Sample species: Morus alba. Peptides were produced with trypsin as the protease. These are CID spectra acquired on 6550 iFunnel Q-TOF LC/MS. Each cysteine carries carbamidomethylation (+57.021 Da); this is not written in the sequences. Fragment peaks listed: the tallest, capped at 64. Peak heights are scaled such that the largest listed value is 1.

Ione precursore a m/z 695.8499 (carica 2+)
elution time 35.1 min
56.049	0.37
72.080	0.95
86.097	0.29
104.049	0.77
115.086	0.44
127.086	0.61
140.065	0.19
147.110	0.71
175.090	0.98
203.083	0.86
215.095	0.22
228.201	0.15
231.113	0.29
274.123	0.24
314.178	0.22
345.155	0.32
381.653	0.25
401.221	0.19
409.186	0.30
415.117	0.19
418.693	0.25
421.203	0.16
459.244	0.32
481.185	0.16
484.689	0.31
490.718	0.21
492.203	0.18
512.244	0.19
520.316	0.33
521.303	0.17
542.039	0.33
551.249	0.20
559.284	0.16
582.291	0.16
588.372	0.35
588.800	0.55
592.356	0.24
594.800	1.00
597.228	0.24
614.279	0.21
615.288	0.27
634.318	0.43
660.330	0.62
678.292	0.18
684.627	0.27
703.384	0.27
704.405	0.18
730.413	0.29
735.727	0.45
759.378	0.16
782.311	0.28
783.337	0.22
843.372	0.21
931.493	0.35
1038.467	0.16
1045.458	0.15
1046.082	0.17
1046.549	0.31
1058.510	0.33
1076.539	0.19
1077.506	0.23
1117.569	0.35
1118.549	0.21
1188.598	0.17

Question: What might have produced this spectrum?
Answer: AMAADDIDEIKAK - very high, 99%

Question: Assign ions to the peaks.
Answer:
| m/z | ion |
|---|---|
| 86.097 | immonium L/I |
| 104.049 | immonium M |
| 147.110 | y1 |
| 175.090 | a2 |
| 203.083 | b2 |
| 274.123 | b3 |
| 345.155 | b4 |
| 559.284 | y10++ |
| 588.372 | y5 |
| 594.800 | y11++ |
| 614.279 | b12-NH3++ |
| 660.330 | y12++ |
| 703.384 | y6 |
| 931.493 | y8 |
| 1045.458 | b10 |
| 1046.549 | y9 |
| 1117.569 | y10 |
| 1188.598 | y11 |

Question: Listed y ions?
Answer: y1, y5, y6, y8, y9, y10, y11 and y12.